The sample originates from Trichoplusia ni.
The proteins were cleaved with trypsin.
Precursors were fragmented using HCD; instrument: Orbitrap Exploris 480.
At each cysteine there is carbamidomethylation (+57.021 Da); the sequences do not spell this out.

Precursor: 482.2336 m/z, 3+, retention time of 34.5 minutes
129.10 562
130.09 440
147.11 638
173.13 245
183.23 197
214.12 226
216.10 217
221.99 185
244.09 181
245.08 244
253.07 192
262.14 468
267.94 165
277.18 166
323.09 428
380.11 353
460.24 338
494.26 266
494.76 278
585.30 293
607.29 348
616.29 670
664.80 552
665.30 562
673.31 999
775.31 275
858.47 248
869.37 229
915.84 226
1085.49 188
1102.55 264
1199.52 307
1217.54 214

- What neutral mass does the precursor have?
  That works out to 1443.679 Da: (m/z − 1.00728) × 3.

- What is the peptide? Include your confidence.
  VNEDELREPTDK
Certainty: 0.99

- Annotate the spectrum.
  {"147.11": "y_1 +K", "262.14": "y_2 +D", "460.24": "y_4 +PT", "858.47": "y_7 +LRE", "494.26": "y_8^2+ +E", "1102.55": "y_9 +D", "616.29": "y_10^2+ +E", "673.31": "y_11^2+ +N", "214.12": "b_2 +VN", "129.10": "y_1-H2O", "130.09": "y_1-NH3", "607.29": "y_10-H2O^2+", "664.80": "y_11-NH3^2+", "216.10": "internal-NE-CO", "244.09": "internal-NE", "245.08": "internal-ED", "494.76": "y_8^2+ iso1", "665.30": "y_11-NH3^2+ iso1"}

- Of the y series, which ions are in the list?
  y1, y2, y4, y7, y8, y9, y10 and y11.